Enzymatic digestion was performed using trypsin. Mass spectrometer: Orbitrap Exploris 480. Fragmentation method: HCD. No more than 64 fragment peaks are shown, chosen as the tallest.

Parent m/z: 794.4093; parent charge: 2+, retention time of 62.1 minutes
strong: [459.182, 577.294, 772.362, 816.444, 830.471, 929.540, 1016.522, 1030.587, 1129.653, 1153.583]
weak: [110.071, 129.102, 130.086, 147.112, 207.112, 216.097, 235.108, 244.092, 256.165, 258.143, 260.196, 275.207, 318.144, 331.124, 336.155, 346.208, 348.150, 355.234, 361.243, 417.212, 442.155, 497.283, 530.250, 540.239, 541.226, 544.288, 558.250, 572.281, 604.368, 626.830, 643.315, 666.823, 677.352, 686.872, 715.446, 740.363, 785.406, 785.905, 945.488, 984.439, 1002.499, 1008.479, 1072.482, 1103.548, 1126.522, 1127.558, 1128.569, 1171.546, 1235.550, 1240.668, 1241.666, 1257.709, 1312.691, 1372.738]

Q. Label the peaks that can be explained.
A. y1 +K 147.112; y2 +L 260.196; y3 +T 361.243; y6 +AAT 604.368; y8 +PD 816.444; y9 +E 945.488; y10 +A 1016.522; y11 +H 1153.583; y11++ 577.294; y12++ +V 626.830; y13++ +T 677.352; b2 +SF 235.108; b3 +T 336.155; b5 +VH 572.281; b6 +A 643.315; b7 +E 772.362; b9 +PD 984.439; b11 +AA 1126.522; y1-H2O 129.102; y1-NH3 130.086; b3-H2O 318.144; b4-H2O 417.212; a2 207.112; a5 544.288; imm. H 110.071

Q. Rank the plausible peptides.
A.
#1 SFTVHAEPDAATTLK, probability 0.90
Probably mixed in: AALVYGQM(ox)NEPPGAR (2+), giving b3 256.165; b4 355.234; y5 497.283; y7 740.363; y10 1072.482; y11 1235.550